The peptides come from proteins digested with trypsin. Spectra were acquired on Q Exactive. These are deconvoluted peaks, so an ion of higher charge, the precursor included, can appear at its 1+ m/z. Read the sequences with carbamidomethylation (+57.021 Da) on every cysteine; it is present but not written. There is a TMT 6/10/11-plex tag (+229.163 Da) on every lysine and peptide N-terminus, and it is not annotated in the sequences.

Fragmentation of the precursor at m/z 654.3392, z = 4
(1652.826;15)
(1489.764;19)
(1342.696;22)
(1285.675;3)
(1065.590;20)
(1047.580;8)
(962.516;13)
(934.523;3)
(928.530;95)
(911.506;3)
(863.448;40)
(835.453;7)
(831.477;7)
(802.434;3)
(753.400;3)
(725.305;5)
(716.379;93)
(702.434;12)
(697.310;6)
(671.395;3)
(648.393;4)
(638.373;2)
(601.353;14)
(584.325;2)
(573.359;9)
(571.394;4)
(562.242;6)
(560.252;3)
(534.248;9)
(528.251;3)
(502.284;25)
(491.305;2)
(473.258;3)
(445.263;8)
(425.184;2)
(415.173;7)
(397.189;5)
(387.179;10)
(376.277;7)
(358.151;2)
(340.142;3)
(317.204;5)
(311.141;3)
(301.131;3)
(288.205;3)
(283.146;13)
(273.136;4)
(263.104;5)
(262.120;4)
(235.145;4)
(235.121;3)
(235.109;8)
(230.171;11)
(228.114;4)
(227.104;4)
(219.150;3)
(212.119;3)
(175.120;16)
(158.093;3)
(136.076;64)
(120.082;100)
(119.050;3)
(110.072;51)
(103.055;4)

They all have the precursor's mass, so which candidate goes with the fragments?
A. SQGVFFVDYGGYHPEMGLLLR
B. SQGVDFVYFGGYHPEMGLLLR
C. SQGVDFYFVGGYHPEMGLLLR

Final answer: B, SQGVDFVYFGGYHPEMGLLLR. Matched b and y ions by option: 13 for A, 18 for B and 15 for C.

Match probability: 99%
Fragment matches: 175.120 (y1) | 288.205 (y2) | 571.394 (y5) | 702.434 (y6) | 831.477 (y7) | 928.530 (y8) | 1065.590 (y9) | 1285.675 (y11) | 1342.696 (y12) | 1489.764 (y13) | 1652.826 (y14) | 317.204 (b1) | 445.263 (b2) | 502.284 (b3) | 601.353 (b4) | 716.379 (b5) | 863.448 (b6) | 962.516 (b7) | 158.093 (y1-17) | 911.506 (y8-17) | 1047.580 (y9-18) | 584.325 (b4-17) | 573.359 (a4) | 835.453 (a6) | 934.523 (a7) | 227.104 (int(PE)) | 235.109 (int(DF-28)) | 235.121 (int(HP)) | 262.120 (int(FGG)) | 263.104 (int(DF)) | 273.136 (int(YH-28)) | 283.146 (int(YF-28)) | 301.131 (int(YH)) | 311.141 (int(YF)) | 358.151 (int(GYH)) | 415.173 (int(GGYH)) | 425.184 (int(YFGG)) | 528.251 (int(PEMGL)) | 110.072 (immonium H) | 120.082 (immonium F) | 136.076 (immonium Y) | 230.171 (intact tag)